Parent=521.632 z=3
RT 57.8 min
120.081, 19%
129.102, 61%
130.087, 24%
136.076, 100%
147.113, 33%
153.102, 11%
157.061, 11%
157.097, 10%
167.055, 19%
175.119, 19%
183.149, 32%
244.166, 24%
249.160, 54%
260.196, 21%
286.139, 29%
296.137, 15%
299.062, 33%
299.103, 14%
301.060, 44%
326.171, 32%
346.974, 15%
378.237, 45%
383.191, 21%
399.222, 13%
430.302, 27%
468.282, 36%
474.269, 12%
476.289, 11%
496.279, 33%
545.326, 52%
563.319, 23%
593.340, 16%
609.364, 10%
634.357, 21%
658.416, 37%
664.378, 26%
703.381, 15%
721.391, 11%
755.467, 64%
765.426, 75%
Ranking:
- KLYASASSPLDGLIK (99%)
Mods: none | Theoretical neutral mass: 1561.8716 Da | Intensity explained: 58% | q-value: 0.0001 | Measured neutral mass: 1561.874 Da | Order not shown by the fragments: K1-A4, G12-L13
Annotated peaks:
120.081, 19% unassigned
129.102, 61% y1-H2O
130.087, 24% y1-NH3
136.076, 100% imm. Y
147.113, 33% y1
153.102, 11% unassigned
157.061, 11% unassigned
157.097, 10% unassigned
167.055, 19% unassigned
175.119, 19% unassigned
183.149, 32% unassigned
244.166, 24% unassigned
249.160, 54% unassigned
260.196, 21% y2
286.139, 29% internal LDG
296.137, 15% unassigned
299.062, 33% unassigned
299.103, 14% unassigned
301.060, 44% unassigned
326.171, 32% internal PLD
346.974, 15% unassigned
378.237, 45% y7^2+
383.191, 21% internal PLDG
399.222, 13% internal LDGL
430.302, 27% y4
468.282, 36% unassigned
474.269, 12% unassigned
476.289, 11% b4
496.279, 33% internal PLDGL
545.326, 52% y5
563.319, 23% b5
593.340, 16% unassigned
609.364, 10% internal PLDGLI
634.357, 21% b6
658.416, 37% y6
664.378, 26% unassigned
703.381, 15% b7-H2O
721.391, 11% b7
755.467, 64% y7
765.426, 75% unassigned

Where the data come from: The proteins were cleaved with trypsin. Instrument: Q Exactive (fragmentation by HCD).